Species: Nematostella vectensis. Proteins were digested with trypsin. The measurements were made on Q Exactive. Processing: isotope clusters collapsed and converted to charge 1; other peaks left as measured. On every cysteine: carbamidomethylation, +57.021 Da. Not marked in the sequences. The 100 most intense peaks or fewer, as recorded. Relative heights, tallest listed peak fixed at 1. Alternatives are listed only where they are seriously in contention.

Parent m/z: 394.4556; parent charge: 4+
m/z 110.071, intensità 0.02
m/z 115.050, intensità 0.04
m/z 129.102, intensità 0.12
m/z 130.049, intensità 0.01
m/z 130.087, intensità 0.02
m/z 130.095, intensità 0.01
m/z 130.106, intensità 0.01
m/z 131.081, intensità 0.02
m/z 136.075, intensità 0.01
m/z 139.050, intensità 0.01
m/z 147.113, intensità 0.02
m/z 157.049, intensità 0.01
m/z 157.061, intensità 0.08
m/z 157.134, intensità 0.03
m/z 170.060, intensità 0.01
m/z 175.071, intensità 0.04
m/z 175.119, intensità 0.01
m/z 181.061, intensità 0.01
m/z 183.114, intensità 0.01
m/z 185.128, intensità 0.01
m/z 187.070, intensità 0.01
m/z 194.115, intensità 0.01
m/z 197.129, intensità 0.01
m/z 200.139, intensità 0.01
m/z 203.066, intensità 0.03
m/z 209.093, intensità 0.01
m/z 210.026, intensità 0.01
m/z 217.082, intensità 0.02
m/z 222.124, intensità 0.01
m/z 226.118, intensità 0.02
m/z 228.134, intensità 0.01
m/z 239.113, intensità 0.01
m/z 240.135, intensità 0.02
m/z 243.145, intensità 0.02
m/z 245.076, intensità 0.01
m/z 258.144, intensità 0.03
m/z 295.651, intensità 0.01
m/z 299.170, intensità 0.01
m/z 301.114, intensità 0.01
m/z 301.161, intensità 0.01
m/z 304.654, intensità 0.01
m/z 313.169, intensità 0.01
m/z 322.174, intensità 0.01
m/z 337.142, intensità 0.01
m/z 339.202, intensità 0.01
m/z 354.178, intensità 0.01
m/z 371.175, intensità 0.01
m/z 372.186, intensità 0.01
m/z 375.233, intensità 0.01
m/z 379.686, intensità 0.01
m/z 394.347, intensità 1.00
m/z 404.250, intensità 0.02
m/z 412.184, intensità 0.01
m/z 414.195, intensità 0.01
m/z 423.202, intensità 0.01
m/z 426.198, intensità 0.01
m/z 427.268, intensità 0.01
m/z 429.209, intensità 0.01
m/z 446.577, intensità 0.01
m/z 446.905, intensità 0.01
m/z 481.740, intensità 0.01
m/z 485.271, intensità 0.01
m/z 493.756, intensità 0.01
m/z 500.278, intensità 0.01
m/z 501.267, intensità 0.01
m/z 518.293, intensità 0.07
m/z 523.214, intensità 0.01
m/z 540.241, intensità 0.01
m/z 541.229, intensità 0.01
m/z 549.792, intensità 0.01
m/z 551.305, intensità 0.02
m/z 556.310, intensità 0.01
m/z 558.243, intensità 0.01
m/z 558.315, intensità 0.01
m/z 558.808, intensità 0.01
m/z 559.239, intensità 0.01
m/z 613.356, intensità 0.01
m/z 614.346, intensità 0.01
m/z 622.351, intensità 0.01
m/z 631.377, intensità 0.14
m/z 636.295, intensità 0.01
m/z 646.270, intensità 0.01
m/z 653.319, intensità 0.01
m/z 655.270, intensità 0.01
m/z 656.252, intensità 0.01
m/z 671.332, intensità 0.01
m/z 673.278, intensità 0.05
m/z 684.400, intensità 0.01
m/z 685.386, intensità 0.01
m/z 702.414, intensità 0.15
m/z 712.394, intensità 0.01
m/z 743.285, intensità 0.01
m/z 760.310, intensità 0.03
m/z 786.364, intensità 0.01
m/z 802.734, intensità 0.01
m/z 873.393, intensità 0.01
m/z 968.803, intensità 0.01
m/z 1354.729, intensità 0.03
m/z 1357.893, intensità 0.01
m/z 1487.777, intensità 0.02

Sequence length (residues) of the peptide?
14 amino acid residues.

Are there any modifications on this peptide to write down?
None to report.

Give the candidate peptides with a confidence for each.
{"SDEKGENIALNKEK": "very strong"}

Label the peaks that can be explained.
129.10 -> y1-H2O, 130.09 -> y1-NH3, 147.11 -> y1, 157.13 -> internal-IA-CO, 175.07 -> a2, 185.13 -> internal-IA, 187.07 -> internal-GE, 194.12 -> y3-NH3²⁺, 200.14 -> internal-NI-CO, 203.07 -> b2, 217.08 -> internal-DE-CO, 228.13 -> internal-NI, 243.15 -> internal-NK, 245.08 -> internal-DE, 258.14 -> y2-H2O, 299.17 -> internal-NIA, 301.11 -> internal-GEN, 354.18 -> internal-NKE-H2O, 372.19 -> internal-NKE, 404.25 -> y3, 427.27 -> internal-ALNK, 429.21 -> internal-KGEN, 485.27 -> internal-LNKE, 500.28 -> y4-H2O, 501.27 -> y4-NH3, 518.29 -> y4, 549.79 -> y10-NH3²⁺, 614.35 -> y5-NH3, 622.35 -> y11²⁺, 631.38 -> y5, 646.27 -> b6, 684.40 -> y6-H2O, 685.39 -> y6-NH3, 702.41 -> y6, 743.29 -> b7-NH3, 760.31 -> b7, 873.39 -> b8, 1354.73 -> y12-H2O, 1487.78 -> y13

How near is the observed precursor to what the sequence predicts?
Expected m/z 394.4560; deviation -0.9 ppm.

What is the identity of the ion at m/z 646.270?
For m/z 646.270, the assignment is b6: the first 6 residues (SDEKGE), charge 1+.

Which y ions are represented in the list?
y1, y3, y4, y5, y6, y11 and y13.

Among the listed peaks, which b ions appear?
b2, b6, b7 and b8.